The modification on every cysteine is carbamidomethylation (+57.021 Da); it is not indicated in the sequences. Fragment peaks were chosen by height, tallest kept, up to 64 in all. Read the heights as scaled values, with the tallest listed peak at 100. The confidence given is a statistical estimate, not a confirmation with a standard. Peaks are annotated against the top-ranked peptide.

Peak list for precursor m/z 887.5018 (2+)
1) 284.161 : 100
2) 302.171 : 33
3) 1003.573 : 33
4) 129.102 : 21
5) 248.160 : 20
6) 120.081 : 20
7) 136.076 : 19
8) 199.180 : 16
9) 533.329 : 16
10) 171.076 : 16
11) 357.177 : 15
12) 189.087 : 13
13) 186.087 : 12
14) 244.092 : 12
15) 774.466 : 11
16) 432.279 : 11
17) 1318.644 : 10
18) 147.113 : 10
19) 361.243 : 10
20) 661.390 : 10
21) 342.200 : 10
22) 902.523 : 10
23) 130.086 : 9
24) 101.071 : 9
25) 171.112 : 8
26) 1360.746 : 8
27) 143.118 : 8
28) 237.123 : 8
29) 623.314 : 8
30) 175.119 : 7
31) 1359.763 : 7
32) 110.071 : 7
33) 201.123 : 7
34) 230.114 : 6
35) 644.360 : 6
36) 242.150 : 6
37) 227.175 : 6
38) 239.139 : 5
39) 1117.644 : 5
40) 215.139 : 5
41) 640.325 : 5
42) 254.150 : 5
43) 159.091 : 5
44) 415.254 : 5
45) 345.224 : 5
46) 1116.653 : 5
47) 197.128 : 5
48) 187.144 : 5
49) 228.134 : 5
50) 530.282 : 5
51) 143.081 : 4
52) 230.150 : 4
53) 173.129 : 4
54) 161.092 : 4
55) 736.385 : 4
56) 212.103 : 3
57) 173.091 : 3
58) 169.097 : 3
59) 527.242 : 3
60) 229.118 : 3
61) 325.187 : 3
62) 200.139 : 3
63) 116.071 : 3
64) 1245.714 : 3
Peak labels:
mz,ion
147.113,y1+
248.160,y2+
361.243,y3+
432.279,y4+
533.329,y5+
661.390,y6+
774.466,y7+
902.523,y8+
1003.573,y9+
1116.653,y10+
1359.763,y12+
189.087,b2+
302.171,b3+
415.254,b4+
530.282,b5+
129.102,y1-H2O+
130.086,y1-NH3+
230.150,y2-H2O+
644.360,y6-NH3+
171.076,b2-H2O+
284.161,b3-H2O+
640.325,b6-H2O+
161.092,a2+
173.091,internal TA
187.144,internal TL-CO
197.128,internal TL-H2O
199.180,internal LI-CO
201.123,internal ID-CO
212.103,internal TQ-H2O
215.139,internal TL
227.175,internal LI
229.118,internal ID
230.114,internal TQ
242.150,internal QL
244.092,internal DQ
342.200,internal LID
357.177,internal IDQ
101.071,immonium Q
Top candidate: STLIDQLTQLQTALTK
Match probability: 99%
Other possibilities: none in contention
Modified residues: none | Elemental formula: C77H136N20O27 | Mass error: +0.4 ppm | Share of listed intensity explained: 73% | Bonds covered: 14 of 15 | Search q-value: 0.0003 | Neutral mass: 1772.989 Da

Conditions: The peptides result from digestion with trypsin. The mass spectrometer was Q Exactive. Where isotope peaks gave a fragment's charge, it was converted to its singly charged m/z.